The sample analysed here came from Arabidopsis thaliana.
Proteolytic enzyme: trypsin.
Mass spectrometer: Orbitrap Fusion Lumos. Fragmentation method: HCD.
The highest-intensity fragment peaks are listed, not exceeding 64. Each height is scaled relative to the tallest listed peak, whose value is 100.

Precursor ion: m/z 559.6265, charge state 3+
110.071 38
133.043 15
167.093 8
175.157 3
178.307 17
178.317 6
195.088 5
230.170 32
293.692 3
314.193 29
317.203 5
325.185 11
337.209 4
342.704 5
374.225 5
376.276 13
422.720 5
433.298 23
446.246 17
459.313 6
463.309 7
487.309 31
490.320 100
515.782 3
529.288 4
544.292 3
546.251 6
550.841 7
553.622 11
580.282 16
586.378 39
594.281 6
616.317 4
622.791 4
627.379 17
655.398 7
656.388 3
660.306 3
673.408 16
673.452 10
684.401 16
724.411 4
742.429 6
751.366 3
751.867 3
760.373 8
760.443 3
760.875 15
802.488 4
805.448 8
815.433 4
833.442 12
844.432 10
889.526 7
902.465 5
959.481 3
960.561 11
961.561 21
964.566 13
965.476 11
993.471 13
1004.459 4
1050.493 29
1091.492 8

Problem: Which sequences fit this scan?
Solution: [TMT6plex]-GSLVSC[Carbamidomethyl]C[Carbamidomethyl]GHGGK[TMT6plex] 99%

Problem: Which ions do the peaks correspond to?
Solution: 110.071 is Imm-H; 133.043 is Imm-C(cam); 167.093 is GH-CO internal; 195.088 is GH internal; 230.170 is tag ion; 314.193 is y(4)^2; 342.704 is y(5)^2; 374.225 is b(2); 376.276 is y(1); 422.720 is y(6)^2; 433.298 is y(2); 459.313 is a(3); 487.309 is b(3); 490.320 is y(3); 546.251 is y(8)^2; 553.622 is precursor-H2O^3; 586.378 is b(4); 594.281 is b(9)^2; 622.791 is b(10)^2; 627.379 is y(4); 655.398 is b(5)-H2O; 673.408 is b(5); 684.401 is y(5); 805.448 is a(6); 815.433 is b(6)-H2O; 833.442 is b(6); 844.432 is y(6); 965.476 is a(7); 993.471 is b(7); 1004.459 is y(7); 1050.493 is b(8); 1091.492 is y(8)

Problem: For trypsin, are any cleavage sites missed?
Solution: There are none.